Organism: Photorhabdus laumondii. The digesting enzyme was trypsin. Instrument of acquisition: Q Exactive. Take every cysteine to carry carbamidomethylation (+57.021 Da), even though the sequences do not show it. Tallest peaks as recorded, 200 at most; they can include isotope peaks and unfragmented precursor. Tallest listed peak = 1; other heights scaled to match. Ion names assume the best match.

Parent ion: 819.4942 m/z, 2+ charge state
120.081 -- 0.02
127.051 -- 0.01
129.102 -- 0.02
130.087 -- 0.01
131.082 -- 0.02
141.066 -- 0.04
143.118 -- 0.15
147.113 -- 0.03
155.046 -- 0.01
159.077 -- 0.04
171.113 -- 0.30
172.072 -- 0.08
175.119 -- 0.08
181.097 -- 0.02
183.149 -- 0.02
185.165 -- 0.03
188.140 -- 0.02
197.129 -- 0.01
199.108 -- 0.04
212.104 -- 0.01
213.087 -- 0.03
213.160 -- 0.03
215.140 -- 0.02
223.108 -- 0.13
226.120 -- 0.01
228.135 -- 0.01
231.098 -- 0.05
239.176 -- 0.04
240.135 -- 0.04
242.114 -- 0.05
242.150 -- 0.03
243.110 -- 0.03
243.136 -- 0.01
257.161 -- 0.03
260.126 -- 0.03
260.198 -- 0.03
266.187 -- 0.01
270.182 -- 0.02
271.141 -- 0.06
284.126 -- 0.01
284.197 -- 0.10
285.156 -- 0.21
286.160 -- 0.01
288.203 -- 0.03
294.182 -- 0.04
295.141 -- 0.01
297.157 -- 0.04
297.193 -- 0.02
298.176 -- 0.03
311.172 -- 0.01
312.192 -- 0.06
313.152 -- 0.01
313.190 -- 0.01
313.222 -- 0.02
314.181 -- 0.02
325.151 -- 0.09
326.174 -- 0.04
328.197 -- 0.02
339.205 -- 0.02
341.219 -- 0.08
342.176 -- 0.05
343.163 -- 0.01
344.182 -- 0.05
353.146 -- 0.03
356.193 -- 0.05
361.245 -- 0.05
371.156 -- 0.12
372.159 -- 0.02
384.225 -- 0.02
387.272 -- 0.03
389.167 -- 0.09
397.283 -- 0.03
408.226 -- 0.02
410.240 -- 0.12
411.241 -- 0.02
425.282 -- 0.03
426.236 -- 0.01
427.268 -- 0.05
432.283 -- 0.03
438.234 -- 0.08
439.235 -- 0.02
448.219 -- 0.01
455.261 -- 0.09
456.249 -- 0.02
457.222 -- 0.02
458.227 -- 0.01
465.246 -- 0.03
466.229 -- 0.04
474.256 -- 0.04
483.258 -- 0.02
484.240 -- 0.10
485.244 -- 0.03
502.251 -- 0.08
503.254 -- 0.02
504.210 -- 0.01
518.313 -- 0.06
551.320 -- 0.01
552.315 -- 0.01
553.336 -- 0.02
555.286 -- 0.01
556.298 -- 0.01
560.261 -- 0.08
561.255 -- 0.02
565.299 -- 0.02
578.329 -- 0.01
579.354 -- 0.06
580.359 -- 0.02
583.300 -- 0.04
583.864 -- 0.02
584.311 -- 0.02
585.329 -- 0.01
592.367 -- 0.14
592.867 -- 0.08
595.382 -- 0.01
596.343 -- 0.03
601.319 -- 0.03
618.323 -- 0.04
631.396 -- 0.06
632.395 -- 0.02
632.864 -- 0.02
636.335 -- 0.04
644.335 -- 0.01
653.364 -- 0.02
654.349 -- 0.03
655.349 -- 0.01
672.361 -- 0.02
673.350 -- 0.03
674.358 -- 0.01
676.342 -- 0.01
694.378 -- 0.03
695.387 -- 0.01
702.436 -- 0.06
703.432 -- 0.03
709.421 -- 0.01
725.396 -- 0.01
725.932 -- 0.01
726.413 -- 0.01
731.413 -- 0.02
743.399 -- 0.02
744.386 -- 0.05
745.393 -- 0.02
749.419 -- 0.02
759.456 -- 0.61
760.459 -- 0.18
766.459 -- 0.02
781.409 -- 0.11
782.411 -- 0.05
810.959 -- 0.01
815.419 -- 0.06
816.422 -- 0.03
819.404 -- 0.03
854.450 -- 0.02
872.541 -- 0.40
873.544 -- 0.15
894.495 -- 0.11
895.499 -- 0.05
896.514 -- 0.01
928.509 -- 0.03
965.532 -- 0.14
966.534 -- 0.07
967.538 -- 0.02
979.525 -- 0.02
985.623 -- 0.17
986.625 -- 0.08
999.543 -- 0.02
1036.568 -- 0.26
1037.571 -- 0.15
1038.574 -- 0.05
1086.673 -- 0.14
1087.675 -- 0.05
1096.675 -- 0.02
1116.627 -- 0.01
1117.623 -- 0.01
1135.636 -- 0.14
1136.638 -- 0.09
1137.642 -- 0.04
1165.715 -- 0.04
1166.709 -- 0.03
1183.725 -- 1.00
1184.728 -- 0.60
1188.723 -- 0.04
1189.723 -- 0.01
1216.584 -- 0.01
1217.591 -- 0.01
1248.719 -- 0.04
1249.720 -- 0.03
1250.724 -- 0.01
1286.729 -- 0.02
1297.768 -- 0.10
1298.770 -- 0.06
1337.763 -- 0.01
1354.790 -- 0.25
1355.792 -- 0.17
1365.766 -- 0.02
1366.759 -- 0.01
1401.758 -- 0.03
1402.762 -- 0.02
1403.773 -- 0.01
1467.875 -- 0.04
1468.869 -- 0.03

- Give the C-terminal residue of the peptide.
  Arginine, written R.

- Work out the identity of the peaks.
  175.119  y1
288.203  y2
387.272  y3
518.313  y4
631.396  y5
702.436  y6
759.456  y7
872.541  y8
985.623  y9
1086.673  y10
1183.725  y11
592.367  y11++
1297.768  y12
1354.790  y13
1467.875  y14
171.113  b2
284.197  b3
341.219  b4
455.261  b5
552.315  b6
653.364  b7
1165.715  y11-H2O
1337.763  y13-NH3
725.932  y14-NH3++
266.187  b3-H2O
438.234  b5-NH3
636.335  b7-NH3
749.419  b8-NH3
143.118  a2
313.222  a4
427.268  a5
172.072  GN internal
181.097  PT-H2O internal
185.165  VI-CO internal
197.129  TL-H2O internal
199.108  PT internal
212.104  NP internal
213.160  VI internal
215.140  TL internal
242.150  IGA internal
270.182  VIG internal
285.156  IGN internal
294.182  PTL-H2O internal
295.141  NPT-H2O internal
312.192  PTL internal
313.152  NPT internal
384.225  VIGN internal
425.282  PTLI internal
426.236  NPTL internal
553.336  PTLIGA internal
286.160  IGN internal isotope
313.190  PTL internal isotope
439.235  b5-NH3 isotope
592.867  y11++ isotope
632.395  y5 isotope
703.432  y6 isotope
760.459  y7 isotope
873.544  y8 isotope
986.625  y9 isotope
1087.675  y10 isotope
1166.709  y11-H2O isotope
1184.728  y11 isotope
1298.770  y12 isotope
1355.792  y13 isotope
1468.869  y14 isotope

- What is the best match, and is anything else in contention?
  AVIGNPTLIGAIMVLR
Conf.: very strong, 99%
Further peaks fit a co-eluting peptide: SATELVAALSDFATLK/2 at m/z 818.94, with y1 147.113, b2 159.077, b3 260.126, y2 260.198, y3 361.245, b4 389.167, y4 432.283, b5 502.251, y5 579.354, b6 601.319, b7 672.361, y6 694.378, b8 743.399, y7 781.409, y8 894.495, y9 965.532, y10 1036.568, y11 1135.636, y12 1248.719